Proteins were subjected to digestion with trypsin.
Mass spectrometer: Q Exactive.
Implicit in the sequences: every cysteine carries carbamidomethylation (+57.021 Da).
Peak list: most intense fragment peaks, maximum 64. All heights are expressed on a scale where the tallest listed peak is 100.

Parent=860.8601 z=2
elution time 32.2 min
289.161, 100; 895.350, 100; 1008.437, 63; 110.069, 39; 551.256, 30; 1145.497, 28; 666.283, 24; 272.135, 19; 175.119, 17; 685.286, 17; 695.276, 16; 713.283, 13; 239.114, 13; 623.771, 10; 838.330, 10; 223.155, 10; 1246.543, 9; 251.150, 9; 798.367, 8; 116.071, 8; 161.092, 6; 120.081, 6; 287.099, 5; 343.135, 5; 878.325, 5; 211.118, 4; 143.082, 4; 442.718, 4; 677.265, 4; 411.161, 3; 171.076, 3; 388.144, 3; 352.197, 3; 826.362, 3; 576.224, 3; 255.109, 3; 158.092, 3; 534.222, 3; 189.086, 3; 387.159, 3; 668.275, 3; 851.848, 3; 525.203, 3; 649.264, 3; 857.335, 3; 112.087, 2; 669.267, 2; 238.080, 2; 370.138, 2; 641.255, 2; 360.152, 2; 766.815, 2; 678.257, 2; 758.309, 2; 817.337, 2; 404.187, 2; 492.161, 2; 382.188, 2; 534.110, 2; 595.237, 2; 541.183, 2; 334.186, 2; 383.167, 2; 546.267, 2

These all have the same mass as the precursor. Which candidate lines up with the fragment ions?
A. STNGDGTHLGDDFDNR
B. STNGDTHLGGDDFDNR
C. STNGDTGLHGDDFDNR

B
Compare the matched b and y ions: 12 for A, 18 for B and 14 for C.

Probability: 0.99
Peak labels:
175.119: y1
289.161: y2
404.187: y3
551.256: y4
666.283: y5
838.330: y7
895.350: y8
1008.437: y9
1145.497: y10
1246.543: y11
623.771: y11^2
766.815: y14^2
817.337: y15^2
189.086: b2
360.152: b4
576.224: b6
713.283: b7
826.362: b8
158.092: y1-NH3
272.135: y2-NH3
387.159: y3-NH3
878.325: y8-NH3
758.309: y14-NH3^2
171.076: b2-H2O
695.276: b7-H2O
161.092: a2
685.286: a7
798.367: a8
851.848: prec-H2O^2
211.118: int TH-CO
223.155: int HL-CO
239.114: int TH
251.150: int HL
287.099: int NGD
334.186: int THL-H2O
352.197: int THL
388.144: int TNGD
411.161: int GDTH
110.069: imm H
112.087: imm R-NH3
120.081: imm F